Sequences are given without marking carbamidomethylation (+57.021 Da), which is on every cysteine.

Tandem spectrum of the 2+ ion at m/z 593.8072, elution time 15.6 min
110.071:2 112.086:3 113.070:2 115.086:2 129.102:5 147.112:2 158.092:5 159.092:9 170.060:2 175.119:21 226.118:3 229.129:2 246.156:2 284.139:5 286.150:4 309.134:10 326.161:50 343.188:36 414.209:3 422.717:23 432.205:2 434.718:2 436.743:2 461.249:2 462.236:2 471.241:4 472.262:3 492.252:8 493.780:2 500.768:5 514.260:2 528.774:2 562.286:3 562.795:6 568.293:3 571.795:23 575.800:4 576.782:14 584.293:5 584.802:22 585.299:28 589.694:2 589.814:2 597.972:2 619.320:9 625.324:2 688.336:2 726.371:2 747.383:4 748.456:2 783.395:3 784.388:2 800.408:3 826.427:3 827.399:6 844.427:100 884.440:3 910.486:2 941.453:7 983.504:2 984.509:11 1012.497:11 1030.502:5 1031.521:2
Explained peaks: {"y1 +R": 175.12, "y2 +A": 246.16, "y5 +GTG": 461.25, "y6 +T": 562.29, "y7 +G": 619.32, "y8 +Q": 747.38, "y9 +P": 844.43, "y9^2+": 422.72, "y10^2+ +R": 500.77, "b2 +WR": 343.19, "b4 +PQ": 568.29, "b5 +G": 625.32, "b6 +T": 726.37, "b7 +G": 783.40, "b8 +T": 884.44, "b9 +G": 941.45, "b9^2+": 471.24, "b10 +A": 1012.50, "y1-17": 158.09, "y2-17": 229.13, "y3-17": 286.15, "y9-18": 826.43, "y9-17": 827.40, "y9-17^2+": 414.21, "y10-17": 983.50, "y10-17^2+": 492.25, "b2-17": 326.16, "b9-18^2+": 462.24, "parent-18^2+": 584.80, "parent-17^2+": 585.30, "int. PQ": 226.12, "imm R-17": 112.09, "imm W": 159.09}
Leading candidate: WRPQGTGTGAR [secure]
Mods: none
Formula: C50H79N19O15
Precursor mass error: -0.4 ppm
Explained intensity: 75%
Bond coverage: 10 of 10

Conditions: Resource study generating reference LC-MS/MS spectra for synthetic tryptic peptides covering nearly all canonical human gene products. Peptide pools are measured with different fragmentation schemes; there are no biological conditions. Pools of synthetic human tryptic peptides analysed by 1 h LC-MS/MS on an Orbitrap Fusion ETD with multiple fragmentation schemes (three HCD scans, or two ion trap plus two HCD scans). Recorded for this sample: run type: standard. Fragmentation: HCD. The peptides are synthetic standards.